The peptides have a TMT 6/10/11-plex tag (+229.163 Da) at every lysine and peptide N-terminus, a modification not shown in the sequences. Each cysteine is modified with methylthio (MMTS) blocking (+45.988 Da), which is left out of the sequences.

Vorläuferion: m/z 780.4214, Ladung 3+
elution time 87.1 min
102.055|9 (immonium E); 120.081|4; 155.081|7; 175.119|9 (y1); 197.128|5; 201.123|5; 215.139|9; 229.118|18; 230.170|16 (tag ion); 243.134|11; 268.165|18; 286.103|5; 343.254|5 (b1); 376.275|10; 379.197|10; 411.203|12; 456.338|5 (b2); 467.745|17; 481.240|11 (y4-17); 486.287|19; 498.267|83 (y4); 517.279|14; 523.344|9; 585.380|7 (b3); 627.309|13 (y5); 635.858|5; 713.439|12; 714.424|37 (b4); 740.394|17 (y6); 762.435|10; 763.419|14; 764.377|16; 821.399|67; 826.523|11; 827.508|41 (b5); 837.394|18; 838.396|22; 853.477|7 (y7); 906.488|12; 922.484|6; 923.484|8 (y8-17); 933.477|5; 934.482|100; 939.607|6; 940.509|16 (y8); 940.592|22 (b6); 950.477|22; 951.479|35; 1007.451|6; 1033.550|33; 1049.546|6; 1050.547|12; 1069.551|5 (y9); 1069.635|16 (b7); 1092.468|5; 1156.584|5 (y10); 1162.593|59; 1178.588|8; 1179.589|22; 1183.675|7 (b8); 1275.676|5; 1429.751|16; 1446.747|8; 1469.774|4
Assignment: LLQ[Deamidated]EILENSESLLEPPER (prob. 0.99)
Modified residues: deamidation on Q3 | Molecular formula: C100[13C]4H172N23[15N]O36 | Calculated mass: 2338.2471 Da | Precursor error: -2.0 ppm | Cleavages seen: 15 of 17 | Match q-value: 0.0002 | Protein's organism: Mus musculus | Precursor neutral mass: 2338.242 Da

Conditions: Sample organism: Mus musculus. Conditions of this sample: strain: C57BL/6J; material: quadriceps muscle; extract: TiO2 phosphopeptide enrichment (acetyl-lysine flow-through); sex: female; mixed groups: young, aged, aged + Corylin, pooled reference. Cleavage enzyme: trypsin. Mass spectrometer used: Orbitrap Fusion Lumos.